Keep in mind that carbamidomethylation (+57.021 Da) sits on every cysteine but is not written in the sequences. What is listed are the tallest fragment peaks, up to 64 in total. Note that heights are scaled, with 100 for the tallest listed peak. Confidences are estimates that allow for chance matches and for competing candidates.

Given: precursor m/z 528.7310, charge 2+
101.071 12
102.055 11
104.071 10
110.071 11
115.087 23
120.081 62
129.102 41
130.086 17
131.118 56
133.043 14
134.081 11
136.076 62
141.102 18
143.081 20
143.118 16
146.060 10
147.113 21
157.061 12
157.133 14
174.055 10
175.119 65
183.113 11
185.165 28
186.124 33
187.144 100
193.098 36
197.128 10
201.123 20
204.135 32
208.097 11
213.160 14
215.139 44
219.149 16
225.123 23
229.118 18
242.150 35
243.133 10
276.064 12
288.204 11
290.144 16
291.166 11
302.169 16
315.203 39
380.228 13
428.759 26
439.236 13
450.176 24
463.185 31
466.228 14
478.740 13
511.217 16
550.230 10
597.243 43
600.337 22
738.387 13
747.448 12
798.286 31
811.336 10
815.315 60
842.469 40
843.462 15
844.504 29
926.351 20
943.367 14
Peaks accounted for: 175.12 (y(1) +R) | 290.14 (y(2) +D) | 450.18 (y(3) +C) | 597.24 (y(4) +F) | 815.32 (y(5) +W[Dioxidation]) | 943.37 (y(6) +Q) | 242.15 (b(2) +LQ) | 798.29 (y(5)-NH3) | 926.35 (y(6)-NH3) | 463.19 (y(6)-H2O²⁺) | 225.12 (b(2)-NH3) | 101.07 (Q immonium) | 120.08 (F immonium) | 133.04 (C(cam) immonium)
Putative peptide: LQW[Dioxidation]FCDR
ID confidence: 90%
Other candidates: none in contention
PTMs: dioxidation on W3; Chemical formula: C46H65N13O14S; Monoisotopic mass: 1055.4495 Da; Matched intensity: 29%; Backbone bonds with an ion: 6 of 6; Organism: Homo sapiens

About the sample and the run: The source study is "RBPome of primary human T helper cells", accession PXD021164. Biological source: Homo sapiens. The sample: material: CD4+ T helper cells (TH0 culture); treatment: UV crosslinking; extract: oligo-dT RNA interactome capture eluate, RNase treated. The peptides result from digestion with trypsin. Which instrument and fragmentation? Q Exactive HF and HCD.